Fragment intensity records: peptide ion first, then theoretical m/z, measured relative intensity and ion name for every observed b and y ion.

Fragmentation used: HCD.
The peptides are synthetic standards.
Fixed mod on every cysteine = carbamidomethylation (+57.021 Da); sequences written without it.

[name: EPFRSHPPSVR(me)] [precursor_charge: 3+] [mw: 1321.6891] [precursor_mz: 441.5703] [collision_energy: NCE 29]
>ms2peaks
189.1346:50 y1
236.6475:120 y4++
285.1739:999 y5++
288.2030:10 y2
375.2350:60 y3
377.6852:40 b6++
472.2878:639 y4
475.2700:10 y8++
548.8041:60 y9++
569.3406:360 y5
597.3306:90 y10++
617.3042:20 b5
754.3631:260 b6

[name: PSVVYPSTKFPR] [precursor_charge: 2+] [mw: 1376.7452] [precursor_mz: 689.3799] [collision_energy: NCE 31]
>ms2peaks
175.1190:20 y1
185.0921:150 b2
272.1717:30 y2
284.1605:360 b3
383.2289:240 b4
416.7374:70 y7++
419.2401:30 y3
498.2691:70 y8++
546.2922:70 b5
547.8033:20 y9++
597.3375:40 y10++
640.8535:30 y11++
648.3828:10 y5
735.4148:50 y6
832.4676:999 y7
995.5309:549 y8
1094.5994:280 y9
1193.6677:60 y10
1280.6997:70 y11

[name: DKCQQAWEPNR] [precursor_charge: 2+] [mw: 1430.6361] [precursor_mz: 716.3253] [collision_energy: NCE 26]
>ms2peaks
175.1190:80 y1
244.1292:150 b2
386.2146:999 y3
404.1598:220 b3
515.2573:480 y4
532.2184:110 b4
594.7643:210 y9++
658.8118:370 y10++
660.2770:100 b5
701.3365:470 y5
731.3141:160 b6
772.3737:529 y6
900.4323:360 y7
917.3934:210 b7
1028.4908:360 y8
1046.4360:370 b8
1188.5215:460 y9
1257.5317:30 b10

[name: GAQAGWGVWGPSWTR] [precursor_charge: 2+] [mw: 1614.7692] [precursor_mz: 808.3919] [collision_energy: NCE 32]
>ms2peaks
129.0659:130 b2
175.1190:90 y1
257.1244:480 b3
276.1666:100 y2
328.1616:110 b4
385.1830:100 b5
445.2194:20 y7++
462.2459:40 y3
549.2780:20 y4
571.2623:100 b6
616.3040:10 y10++
628.2838:60 b7
646.3307:260 y5
703.3522:669 y6
727.3522:60 b8
889.4315:949 y7
913.4315:20 b9
970.4530:20 b10
988.4999:210 y8
1045.5214:999 y9
1231.6007:290 y10
1288.6222:539 y11
1359.6593:260 y12